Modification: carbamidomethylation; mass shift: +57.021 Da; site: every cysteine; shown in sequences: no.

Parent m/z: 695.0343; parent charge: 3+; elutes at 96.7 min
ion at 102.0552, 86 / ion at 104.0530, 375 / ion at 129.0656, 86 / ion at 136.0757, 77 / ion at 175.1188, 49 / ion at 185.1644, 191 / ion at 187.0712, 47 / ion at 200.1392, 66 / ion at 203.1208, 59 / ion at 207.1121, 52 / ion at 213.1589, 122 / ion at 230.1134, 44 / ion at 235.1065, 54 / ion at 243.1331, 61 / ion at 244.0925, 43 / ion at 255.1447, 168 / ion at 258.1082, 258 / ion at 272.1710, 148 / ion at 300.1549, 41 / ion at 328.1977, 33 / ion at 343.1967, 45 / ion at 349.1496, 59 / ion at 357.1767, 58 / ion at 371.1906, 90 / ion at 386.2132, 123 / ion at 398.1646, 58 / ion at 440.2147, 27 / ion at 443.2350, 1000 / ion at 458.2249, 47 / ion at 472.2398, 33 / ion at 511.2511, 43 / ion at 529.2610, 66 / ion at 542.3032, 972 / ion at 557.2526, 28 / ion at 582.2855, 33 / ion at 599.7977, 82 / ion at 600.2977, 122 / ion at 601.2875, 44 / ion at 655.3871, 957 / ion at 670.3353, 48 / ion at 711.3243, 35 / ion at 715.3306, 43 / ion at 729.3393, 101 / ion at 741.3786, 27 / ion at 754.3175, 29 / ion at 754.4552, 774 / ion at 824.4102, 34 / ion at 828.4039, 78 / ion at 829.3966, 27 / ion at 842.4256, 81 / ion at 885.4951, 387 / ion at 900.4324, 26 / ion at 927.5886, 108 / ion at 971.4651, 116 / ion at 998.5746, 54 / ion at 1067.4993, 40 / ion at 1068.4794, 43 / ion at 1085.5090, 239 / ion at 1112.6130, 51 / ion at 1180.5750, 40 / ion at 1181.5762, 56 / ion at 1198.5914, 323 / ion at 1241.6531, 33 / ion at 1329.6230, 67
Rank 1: AGELSAAELENLMVIVGNPR, confident
Modified residues: none | Precursor mass error: +1.5 ppm | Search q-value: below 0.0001 | Measured neutral mass: 2082.081 Da | Order taken from the database: A1-G2
Annotation: 102.06: imm(E), 104.05: imm(M), 129.07: b2, 175.12: y1, 185.16: int VI-28, 187.07: int GE, 213.16: int VI, 230.11: a3, 243.13: int EL, 244.09: int EN, 255.14: y2-17, 258.11: b3, 272.17: y2, 300.15: int GEL, 328.20: y6^2, 343.20: a4, 357.18: int LEN, 371.19: b4, 386.21: y3, 440.21: b5-18, 443.24: y4, 458.22: b5, 511.25: b6-18, 529.26: b6, 542.30: y5, 582.29: b7-18, 600.30: b7, 655.39: y6, 711.32: b8-18, 729.34: b8, 754.46: y7, 824.41: b9-18, 842.43: b9, 885.50: y8, 971.47: b10, 998.57: y9, 1067.50: b11-18, 1068.48: b11-17, 1085.51: b11, 1112.61: y10, 1180.58: b12-18, 1181.58: b12-17, 1198.59: b12, 1241.65: y11, 1329.62: b13

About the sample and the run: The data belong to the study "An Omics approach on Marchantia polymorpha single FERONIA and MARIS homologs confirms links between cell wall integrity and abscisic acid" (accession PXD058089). Species of origin: Marchantia polymorpha. Conditions of this sample: run type: fraction series; material: thallus with rhizoids; pooled conditions: Tak-1, Tak-2, Mpfer-1, Mpmri-1; extract: strong cation exchange fractionation; fraction: SCX fraction 8. Protease for the digest: trypsin. Note that the data were acquired on Q Exactive Plus with HCD fragmentation.